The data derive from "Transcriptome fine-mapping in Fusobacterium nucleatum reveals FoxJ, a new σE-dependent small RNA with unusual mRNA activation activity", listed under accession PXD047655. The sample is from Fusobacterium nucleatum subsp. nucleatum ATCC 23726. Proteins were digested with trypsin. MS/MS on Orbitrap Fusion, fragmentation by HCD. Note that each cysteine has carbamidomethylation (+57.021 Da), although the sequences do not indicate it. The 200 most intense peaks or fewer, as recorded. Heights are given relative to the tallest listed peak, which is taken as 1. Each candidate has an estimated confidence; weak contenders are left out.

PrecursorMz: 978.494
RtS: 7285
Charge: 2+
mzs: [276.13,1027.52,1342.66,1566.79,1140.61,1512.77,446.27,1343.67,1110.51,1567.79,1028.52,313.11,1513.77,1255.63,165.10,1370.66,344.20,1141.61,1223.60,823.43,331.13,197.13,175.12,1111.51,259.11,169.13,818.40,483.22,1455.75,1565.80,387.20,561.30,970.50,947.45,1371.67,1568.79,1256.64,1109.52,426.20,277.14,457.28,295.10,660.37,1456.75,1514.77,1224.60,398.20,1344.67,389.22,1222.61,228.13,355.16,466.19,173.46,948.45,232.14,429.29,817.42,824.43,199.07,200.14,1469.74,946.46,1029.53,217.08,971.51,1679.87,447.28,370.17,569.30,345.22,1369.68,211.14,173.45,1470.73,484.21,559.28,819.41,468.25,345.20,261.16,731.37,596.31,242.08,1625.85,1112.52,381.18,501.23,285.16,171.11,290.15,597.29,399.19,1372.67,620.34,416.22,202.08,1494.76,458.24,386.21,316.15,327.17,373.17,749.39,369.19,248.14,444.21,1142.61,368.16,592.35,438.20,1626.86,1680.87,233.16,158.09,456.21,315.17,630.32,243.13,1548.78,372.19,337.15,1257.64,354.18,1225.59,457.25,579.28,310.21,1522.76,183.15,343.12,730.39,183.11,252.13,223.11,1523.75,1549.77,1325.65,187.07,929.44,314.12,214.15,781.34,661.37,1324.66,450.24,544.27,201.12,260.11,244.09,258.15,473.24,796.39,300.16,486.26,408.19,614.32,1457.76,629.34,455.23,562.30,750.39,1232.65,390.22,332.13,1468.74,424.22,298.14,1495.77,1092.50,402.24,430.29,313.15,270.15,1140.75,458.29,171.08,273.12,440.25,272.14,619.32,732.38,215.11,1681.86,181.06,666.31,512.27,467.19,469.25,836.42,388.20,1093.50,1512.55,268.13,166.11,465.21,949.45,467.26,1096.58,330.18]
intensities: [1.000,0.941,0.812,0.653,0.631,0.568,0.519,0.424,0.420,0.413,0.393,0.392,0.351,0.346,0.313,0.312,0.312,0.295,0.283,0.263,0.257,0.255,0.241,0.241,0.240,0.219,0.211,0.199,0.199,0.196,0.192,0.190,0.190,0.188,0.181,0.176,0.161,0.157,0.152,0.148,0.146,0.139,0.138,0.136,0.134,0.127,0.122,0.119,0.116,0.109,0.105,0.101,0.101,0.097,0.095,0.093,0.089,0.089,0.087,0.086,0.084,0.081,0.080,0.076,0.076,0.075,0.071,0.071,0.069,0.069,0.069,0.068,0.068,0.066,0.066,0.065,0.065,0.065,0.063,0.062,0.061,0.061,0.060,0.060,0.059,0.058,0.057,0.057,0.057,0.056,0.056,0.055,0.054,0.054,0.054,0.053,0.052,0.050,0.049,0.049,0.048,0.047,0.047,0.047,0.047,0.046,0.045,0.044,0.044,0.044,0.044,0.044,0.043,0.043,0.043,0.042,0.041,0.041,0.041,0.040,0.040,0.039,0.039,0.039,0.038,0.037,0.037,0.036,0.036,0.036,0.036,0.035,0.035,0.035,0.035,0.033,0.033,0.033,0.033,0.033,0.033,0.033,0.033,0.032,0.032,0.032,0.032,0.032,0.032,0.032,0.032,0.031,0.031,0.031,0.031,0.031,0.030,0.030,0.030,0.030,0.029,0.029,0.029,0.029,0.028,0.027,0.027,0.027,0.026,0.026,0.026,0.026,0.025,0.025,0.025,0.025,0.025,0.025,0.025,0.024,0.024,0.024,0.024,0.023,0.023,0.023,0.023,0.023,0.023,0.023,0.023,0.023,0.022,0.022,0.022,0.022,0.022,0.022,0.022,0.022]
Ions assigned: 175.12 y1+ +R; 232.14 y2+ +G; 345.22 y3+ +L; 446.27 y4+ +T; 561.30 y5+ +D; 660.37 y6+ +V; 823.43 y7+ +Y; 970.50 y8+ +F; 1027.52 y9+ +G; 1140.61 y10+ +I; 1255.63 y11+ +D; 1342.66 y12+ +S; 1455.75 y13+ +L; 1512.77 y14+ +G; 1625.85 y15+ +L; 217.08 b2+ +ES; 331.13 b3+ +N; 444.21 b4+ +L; 501.23 b5+ +G; 614.32 b6+ +L; 158.09 y1-NH3+; 215.11 y2-NH3+; 544.27 y5-NH3+; 1324.66 y12-H2O+; 1494.76 y14-H2O+; 199.07 b2-H2O+; 313.11 b3-H2O+; 426.20 b4-H2O+; 483.22 b5-H2O+; 484.21 b5-NH3+; 596.31 b6-H2O+; 597.29 b6-NH3+; 416.22 a4+; 473.24 a5+; 171.11 int LG; 183.11 int LS-H2O; 200.14 int NL-CO; 201.12 int LS; 202.08 int SN; 228.13 int NL; 258.15 int GLS; 285.16 int NLG; 298.14 int LSD-H2O; 315.17 int SNL; 316.15 int LSD; 368.16 int GFY; 372.19 int SNLG; 373.17 int GLSD; 314.12 b3-H2O+ isotope; 332.13 b3+ isotope; 447.28 y4+ isotope; 562.30 y5+ isotope; 661.37 y6+ isotope; 824.43 y7+ isotope; 971.51 y8+ isotope; 1028.52 y9+ isotope; 1029.53 y9+ 2nd isotope; 1141.61 y10+ isotope; 1142.61 y10+ 2nd isotope; 1256.64 y11+ isotope; 1257.64 y11+ 2nd isotope; 1325.65 y12-H2O+ isotope; 1343.67 y12+ isotope; 1344.67 y12+ 2nd isotope; 1456.75 y13+ isotope; 1457.76 y13+ 2nd isotope; 1495.77 y14-H2O+ isotope; 1513.77 y14+ isotope; 1514.77 y14+ 2nd isotope; 1626.86 y15+ isotope
Best hit: ESNLGLSDIGFYVDTLGR
How sure: almost certain
Modified residues: none
Share of listed intensity explained: 48%
Backbone bonds with an ion: 16 of 17
Organism: Fusobacterium nucleatum
Residues the ladder does not order: E1-S2
Probable second peptide in the scan: FQLPVFLYESTATAPNR [z=2] - 276.13 b2+; 386.21 y3+; 389.22 b3+; 457.25 y4+; 629.34 y6+; 730.39 y7+; 817.42 y8+; 946.46 y9+; 1109.52 y10+; 1222.61 y11+; 1369.68 y12+; 1468.74 y13+; 1565.80 y14+